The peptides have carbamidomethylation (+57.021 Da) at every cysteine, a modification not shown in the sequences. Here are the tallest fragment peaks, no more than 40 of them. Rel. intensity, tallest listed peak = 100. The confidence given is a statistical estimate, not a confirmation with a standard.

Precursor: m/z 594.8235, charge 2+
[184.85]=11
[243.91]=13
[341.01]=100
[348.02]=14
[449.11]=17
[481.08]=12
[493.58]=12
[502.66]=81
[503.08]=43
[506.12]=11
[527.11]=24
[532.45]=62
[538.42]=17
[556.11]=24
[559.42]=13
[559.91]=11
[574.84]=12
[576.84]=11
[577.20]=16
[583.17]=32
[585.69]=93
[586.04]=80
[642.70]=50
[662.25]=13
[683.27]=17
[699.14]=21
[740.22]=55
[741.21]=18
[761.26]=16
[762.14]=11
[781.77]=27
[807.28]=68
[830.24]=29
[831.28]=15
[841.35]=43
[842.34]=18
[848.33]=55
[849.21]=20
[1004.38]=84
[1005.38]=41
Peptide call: LAYTGGVWPPK
Estimated confidence: confident
Formula: C58H85N13O14; Calculated mass: 1187.6339 Da; Precursor error: -1.2 ppm; Explained intensity: 59%; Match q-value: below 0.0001; Neutral mass: 1187.632 Da
Annotation:
| m/z | ion |
|---|---|
| 243.91 | y2 +PK |
| 341.01 | y3 +P |
| 527.11 | y4 +W |
| 683.27 | y6 +GV |
| 740.22 | y7 +G |
| 841.35 | y8 +T |
| 1004.38 | y9 +Y |
| 502.66 | y9 2+ |
| 538.42 | y10 2+ +A |
| 348.02 | b3 +LAY |
| 449.11 | b4 +T |
| 506.12 | b5 +G |
| 662.25 | b7 +GV |
| 848.33 | b8 +W |
| 830.24 | b8-H2O |
| 585.69 | precursor-H2O 2+ |
| 741.21 | y7 13C |
| 831.28 | b8-H2O 13C |
| 842.34 | y8 13C |
| 849.21 | b8 13C |
| 1005.38 | y9 13C |

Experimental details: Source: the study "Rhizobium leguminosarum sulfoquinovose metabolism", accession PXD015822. Species of origin: Rhizobium cf. leguminosarum. Experimental condition: material: whole cell lysate; treatment: sulfoquinovose. The proteins underwent trypsin digestion. Instrument used: LTQ Orbitrap Elite. Fragmentation used: CID. Expect fragment mass errors of up to 0.5 m/z.